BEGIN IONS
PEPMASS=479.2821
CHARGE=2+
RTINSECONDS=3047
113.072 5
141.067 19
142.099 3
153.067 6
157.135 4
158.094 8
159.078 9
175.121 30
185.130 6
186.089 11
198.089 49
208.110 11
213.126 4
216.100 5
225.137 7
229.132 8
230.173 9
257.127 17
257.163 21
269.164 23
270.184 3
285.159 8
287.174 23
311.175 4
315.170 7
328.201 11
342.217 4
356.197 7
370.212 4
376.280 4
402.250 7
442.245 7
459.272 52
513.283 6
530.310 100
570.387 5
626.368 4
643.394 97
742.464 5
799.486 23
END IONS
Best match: GTGVIAGGAVR
Confidence in the match: 0.99
Monoisotopic mass: 956.5403 Da; Intensity explained: 84%; Protein: Small ribosomal subunit protein uS5 (rpsE, B8G1Y3); Residues: 102-112; Protein's organism: Desulfitobacterium hafniense; Order taken from the database: G1-T2, G8-V10
Peak annotations:
b2-H2O 141.067
int(IA-CO) 157.135
y1-NH3 158.094
b2 159.078
y1 175.121
int(IA) 185.130
int(AGG) 186.089
b3-H2O 198.089
b3 216.100
int(AGGA) 257.127
y2-NH3 257.163
int(GVI) 270.184
int(GGAV) 285.159
a4 287.174
b4 315.170
y3-NH3 328.201
y4 402.250
y5-NH3 442.245
y5 459.272
y6-NH3 513.283
y6 530.310
y7-NH3 626.368
y7 643.394
y8 742.464
y9 799.486

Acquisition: Organism: Desulfitobacterium hafniense DCB-2. The sample: strain: DCB-2; material: cells; extract: OFF-Gel peptide fraction; fraction: 12. Proteolysis: trypsin. Peptides were fragmented with HCD and the spectra were recorded on Orbitrap Fusion Lumos.